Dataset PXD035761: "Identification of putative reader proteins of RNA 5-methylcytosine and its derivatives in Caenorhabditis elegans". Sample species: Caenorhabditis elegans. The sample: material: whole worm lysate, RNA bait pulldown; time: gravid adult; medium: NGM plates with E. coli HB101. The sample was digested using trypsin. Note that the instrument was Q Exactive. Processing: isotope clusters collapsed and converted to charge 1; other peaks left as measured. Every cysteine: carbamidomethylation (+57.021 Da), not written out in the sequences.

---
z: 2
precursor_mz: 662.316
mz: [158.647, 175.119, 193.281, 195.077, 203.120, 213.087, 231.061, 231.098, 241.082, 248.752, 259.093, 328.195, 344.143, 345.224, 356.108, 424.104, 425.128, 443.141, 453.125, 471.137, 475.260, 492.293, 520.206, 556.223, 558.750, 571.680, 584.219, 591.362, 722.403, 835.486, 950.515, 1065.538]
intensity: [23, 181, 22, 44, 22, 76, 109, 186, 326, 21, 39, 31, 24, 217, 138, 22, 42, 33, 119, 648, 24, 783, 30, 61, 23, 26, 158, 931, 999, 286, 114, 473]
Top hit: EEDDLMVFGLR, probability 0.99
Molecular formula: C57H90N14O20S
Matched intensity: 91%
Bonds covered: 8 of 10
Neutral mass: 1322.617 Da
Annotation: 175.119 = y1 +R | 345.224 = y3 +GL | 492.293 = y4 +F | 591.362 = y5 +V | 722.403 = y6 +M | 835.486 = y7 +L | 950.515 = y8 +D | 1065.538 = y9 +D | 259.093 = b2 +EE | 328.195 = y3-NH3 | 241.082 = b2-H2O | 356.108 = b3-H2O | 471.137 = b4-H2O | 584.219 = b5-H2O | 231.098 = a2 | 231.061 = internal-DD | 344.143 = internal-DDL